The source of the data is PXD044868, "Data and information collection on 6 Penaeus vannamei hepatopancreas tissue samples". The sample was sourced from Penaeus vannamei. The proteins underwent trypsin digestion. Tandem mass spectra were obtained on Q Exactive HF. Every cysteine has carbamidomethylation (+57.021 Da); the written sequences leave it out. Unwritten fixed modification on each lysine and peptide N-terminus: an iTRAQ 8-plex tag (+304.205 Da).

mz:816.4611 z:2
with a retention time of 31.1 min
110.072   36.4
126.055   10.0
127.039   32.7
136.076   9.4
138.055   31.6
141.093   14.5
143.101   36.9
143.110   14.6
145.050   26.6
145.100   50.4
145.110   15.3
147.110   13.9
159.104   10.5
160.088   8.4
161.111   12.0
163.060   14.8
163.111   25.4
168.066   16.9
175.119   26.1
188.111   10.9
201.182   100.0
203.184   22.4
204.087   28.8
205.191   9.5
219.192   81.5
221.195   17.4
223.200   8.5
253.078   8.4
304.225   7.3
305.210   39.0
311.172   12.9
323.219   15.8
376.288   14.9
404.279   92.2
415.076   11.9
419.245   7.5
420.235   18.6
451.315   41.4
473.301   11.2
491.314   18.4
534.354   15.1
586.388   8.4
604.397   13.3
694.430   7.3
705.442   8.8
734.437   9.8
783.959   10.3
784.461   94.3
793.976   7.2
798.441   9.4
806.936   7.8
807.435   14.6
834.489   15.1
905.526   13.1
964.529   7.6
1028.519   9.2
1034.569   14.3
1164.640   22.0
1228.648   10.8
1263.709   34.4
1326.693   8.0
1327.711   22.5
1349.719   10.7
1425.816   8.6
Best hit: VSLTEAEM[+15.9949]K (99%)
Molecular formula: C56[13C]14H122N16[15N]2O23S | Monoisotopic mass: 1630.9061 Da | Cleavages seen: 8 of 8 | Source protein: Spermatogonial stem-cell renewal factor (C7M84_019389, A0A3R7P724) | Species: Penaeus vannamei
Fragment assignments:
376.288 → a1
404.279 → b1
451.315 → y1
473.301 → b2-H2O
491.314 → b2
534.354 → y2-CH4SO
586.388 → b3-H2O
604.397 → b3
705.442 → b4
734.437 → y4-CH4SO
784.461 → p-CH4SO++
798.441 → y4
834.489 → b5
905.526 → b6
964.529 → y6-CH4SO
1028.519 → y6
1034.569 → b7
1164.640 → y8-CH4SO
1228.648 → y8